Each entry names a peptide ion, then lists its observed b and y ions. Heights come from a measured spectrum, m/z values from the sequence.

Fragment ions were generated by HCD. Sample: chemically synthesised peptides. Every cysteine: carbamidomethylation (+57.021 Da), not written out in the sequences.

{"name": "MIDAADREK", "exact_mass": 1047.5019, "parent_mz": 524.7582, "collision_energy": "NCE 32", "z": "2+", "ms2": [[147.113, 20, "y1+"], [245.132, 120, "b2+"], [345.182, 40, "y6++"], [360.159, 100, "b3+"], [402.696, 80, "y7++"], [432.257, 80, "y3+"], [459.238, 120, "y8++"], [547.283, 60, "y4+"], [618.321, 120, "y5+"], [689.358, 290, "y6+"], [804.385, 999, "y7+"], [917.469, 150, "y8+"]]}

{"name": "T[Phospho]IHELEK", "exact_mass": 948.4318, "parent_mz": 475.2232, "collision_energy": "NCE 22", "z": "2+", "ms2": [[147.113, 360, "y1+"], [276.155, 60, "y2+"], [295.105, 140, "b2+"], [328.174, 599, "y5++"], [384.716, 330, "y6++"], [389.239, 80, "y3+"], [432.164, 60, "b3+"], [518.282, 220, "y4+"], [655.341, 999, "y5+"], [768.425, 190, "y6+"], [803.333, 90, "b6+"]]}

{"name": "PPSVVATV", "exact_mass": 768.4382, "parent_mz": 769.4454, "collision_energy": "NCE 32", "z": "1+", "ms2": [[195.113, 90, "b2+"], [282.145, 390, "b3+"], [381.213, 999, "b4+"], [480.282, 769, "b5+"], [551.319, 340, "b6+"], [652.366, 260, "b7+"], [672.393, 70, "y7+"]]}